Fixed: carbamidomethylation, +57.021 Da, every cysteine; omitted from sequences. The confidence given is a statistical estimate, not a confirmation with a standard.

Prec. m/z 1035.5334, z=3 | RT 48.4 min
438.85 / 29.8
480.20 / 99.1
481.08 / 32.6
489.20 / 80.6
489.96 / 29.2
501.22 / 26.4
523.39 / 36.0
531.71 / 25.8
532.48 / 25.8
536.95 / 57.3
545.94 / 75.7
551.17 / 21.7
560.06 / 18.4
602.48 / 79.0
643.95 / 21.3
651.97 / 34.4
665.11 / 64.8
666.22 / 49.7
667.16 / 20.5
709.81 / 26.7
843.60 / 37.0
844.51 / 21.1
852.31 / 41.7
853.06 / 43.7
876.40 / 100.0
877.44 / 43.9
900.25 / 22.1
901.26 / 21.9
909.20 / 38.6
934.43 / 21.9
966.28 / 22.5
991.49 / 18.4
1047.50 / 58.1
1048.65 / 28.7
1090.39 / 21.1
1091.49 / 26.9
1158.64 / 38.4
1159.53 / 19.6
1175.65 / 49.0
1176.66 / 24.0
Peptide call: HREQNPNTLLVDNGDLIQGNPLGEYAVK - high, 99%
Modified residues: none | Formula: C134H214N40O45 | Calculated monoisotopic mass: 3103.5687 Da | Backbone bonds with an ion: 12 of 27 | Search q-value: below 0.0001 | Taxon: Bacillus subtilis
Explained peaks:
  480.20 y4
  1047.50 y10
  1175.65 y11
  551.17 b4
  665.11 b5
  489.20 b8++
  1090.39 b9
  545.94 b9++
  602.48 b10++
  651.97 b11++
  709.81 b12++
  852.31 b15++
  909.20 b16++
  643.95 b17+++
  438.85 b7++ or y8++
  876.40 y8 or b7
  481.08 y4 13C
  1048.65 y10 13C
  1176.66 y11 13C

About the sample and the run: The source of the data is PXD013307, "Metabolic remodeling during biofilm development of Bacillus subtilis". Organism of origin: Bacillus subtilis subsp. subtilis NCIB 3610 = ATCC 6051 = DSM 10. The sample: strain: NCIB 3610; material: pellicle biofilm cells; time: 32 h. Protein digestion was performed with trypsin. The fragmentation method was HCD. Fragment tolerance: 0.5 m/z.